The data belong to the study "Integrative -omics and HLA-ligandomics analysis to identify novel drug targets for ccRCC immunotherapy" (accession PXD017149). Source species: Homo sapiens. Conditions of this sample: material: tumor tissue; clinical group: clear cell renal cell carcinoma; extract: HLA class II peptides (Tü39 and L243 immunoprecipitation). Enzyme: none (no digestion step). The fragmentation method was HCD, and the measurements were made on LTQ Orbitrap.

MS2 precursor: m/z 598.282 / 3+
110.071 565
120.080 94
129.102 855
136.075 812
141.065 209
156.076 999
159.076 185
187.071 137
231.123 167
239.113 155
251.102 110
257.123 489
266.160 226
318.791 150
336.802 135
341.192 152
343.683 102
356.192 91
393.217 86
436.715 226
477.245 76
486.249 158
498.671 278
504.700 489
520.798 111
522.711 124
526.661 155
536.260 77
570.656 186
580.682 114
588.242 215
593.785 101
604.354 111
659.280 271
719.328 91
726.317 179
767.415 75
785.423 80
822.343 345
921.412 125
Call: ADYEKHKVYACEVTH
Confidence: high, 99%
Other candidates: nothing close
Explained intensity: 59%; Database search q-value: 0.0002
Fragment ions: 156.076 = y1; 136.075 = Y immonium; 110.071 = H immonium; 257.123 = y2; 822.343 = y7; 659.280 = y6; 436.715 = b7²⁺; 266.160 = KH internal; 588.242 = y5; 159.076 = a2; 726.317 = b6-H2O; 486.249 = b8²⁺; 239.113 = y2-H2O; 187.071 = b2; 921.412 = y8; 593.785 = y10²⁺; 719.328 = b12²⁺; 356.192 = y3; 536.260 = y13³⁺; 477.245 = b8-H2O²⁺